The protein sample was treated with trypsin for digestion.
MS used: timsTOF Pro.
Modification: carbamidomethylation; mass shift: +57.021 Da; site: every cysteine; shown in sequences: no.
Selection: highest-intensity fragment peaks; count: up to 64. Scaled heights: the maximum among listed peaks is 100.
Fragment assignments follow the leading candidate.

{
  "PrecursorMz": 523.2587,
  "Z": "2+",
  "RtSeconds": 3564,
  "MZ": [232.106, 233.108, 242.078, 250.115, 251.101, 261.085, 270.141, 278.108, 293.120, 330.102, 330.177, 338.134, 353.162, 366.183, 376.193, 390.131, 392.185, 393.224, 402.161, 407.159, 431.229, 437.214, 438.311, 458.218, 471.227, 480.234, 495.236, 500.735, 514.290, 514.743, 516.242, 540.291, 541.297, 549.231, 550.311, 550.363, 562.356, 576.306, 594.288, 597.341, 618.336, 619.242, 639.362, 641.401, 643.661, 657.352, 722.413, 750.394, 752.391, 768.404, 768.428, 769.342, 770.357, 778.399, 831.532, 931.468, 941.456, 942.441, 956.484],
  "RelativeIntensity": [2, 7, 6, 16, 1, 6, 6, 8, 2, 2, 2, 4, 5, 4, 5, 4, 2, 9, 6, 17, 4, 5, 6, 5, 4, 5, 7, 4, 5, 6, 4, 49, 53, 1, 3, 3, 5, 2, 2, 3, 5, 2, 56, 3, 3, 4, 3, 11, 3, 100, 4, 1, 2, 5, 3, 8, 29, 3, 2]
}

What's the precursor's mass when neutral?
In daltons, 1044.503, from (m/z − 1.00728) × 2.

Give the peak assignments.
- 393.224: y3 +FAR
- 540.291: y4 +F
- 639.362: y5 +V
- 768.404: y6 +E
- 931.468: y7 +Y
- 407.159: b3 +NYE
- 750.394: y6-H2O
- 261.085: b2-NH3
- 390.131: b3-NH3
- 250.115: a2
- 514.743: precursor-NH3 2+
- 366.183: FFA internal

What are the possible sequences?
NYEVFFAR (confidence 99%)

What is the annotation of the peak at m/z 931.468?
mz=931.468; ion=y7; description=the last 7 residues (YEVFFAR), charge 1+